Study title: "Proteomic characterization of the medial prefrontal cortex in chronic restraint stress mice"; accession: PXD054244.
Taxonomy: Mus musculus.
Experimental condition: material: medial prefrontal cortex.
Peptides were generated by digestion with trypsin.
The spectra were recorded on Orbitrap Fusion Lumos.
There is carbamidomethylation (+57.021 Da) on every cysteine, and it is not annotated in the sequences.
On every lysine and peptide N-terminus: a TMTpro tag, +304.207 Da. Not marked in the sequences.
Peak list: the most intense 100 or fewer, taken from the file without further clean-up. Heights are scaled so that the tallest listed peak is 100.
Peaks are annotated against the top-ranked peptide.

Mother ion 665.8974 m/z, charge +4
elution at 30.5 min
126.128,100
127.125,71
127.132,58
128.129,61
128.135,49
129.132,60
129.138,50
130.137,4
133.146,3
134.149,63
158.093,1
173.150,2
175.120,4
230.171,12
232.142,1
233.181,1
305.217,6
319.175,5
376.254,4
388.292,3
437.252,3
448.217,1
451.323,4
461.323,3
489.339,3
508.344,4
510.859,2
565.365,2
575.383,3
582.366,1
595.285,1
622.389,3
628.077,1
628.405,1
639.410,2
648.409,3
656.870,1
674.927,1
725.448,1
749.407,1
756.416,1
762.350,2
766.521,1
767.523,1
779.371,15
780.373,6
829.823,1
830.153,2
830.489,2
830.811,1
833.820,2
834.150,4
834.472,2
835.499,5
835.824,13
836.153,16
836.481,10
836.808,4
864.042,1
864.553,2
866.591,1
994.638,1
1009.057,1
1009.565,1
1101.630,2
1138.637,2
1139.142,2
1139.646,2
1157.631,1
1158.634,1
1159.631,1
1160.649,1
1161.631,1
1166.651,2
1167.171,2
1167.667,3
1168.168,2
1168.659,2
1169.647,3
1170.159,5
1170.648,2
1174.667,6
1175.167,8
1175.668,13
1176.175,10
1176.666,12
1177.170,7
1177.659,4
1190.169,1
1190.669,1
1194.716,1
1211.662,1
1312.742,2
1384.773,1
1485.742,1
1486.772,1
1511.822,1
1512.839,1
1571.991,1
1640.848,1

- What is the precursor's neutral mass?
  2659.560 Da, where the mass equals 4 times (m/z − 1.00728).

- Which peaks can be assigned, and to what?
  175.120 -> y1 +R, 232.142 -> y2 +G, 319.175 -> y3 +S, 448.217 -> y4 +E, 595.285 -> y5 +F, 779.371 -> y7 +PS, 1211.662 -> y8 +K, 656.870 -> y9 2+ +T, 1511.822 -> y11 +QA, 756.416 -> y11 2+, 1640.848 -> y12 +E, 376.254 -> b1 +A, 489.339 -> b2 +I, 461.323 -> b3 2+ +K, 510.859 -> b4 2+ +V, 575.383 -> b5 2+ +E, 639.410 -> b6 2+ +Q, 674.927 -> b7 2+ +A, 725.448 -> b8 2+ +T, 628.077 -> b9 3+ +K, 158.093 -> y1-NH3, 762.350 -> y7-NH3, 305.217 -> tag ion, 126.128 -> reporter ion, 127.125 -> reporter ion, 127.132 -> reporter ion, 128.129 -> reporter ion, 128.135 -> reporter ion, 129.132 -> reporter ion, 129.138 -> reporter ion, 130.137 -> reporter ion, 133.146 -> reporter ion, 134.149 -> reporter ion, 780.373 -> y7 isotope

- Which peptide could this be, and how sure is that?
  * AIKVEQATKPSFESGR (0.99)

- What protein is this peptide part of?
  RNA-binding motif protein, X chromosome (Rbmx, Q9WV02), residues 78 to 93; the same sequence is also encoded elsewhere (other genes: 2).

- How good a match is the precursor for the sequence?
  Computed m/z 665.8942, giving +4.7 ppm error.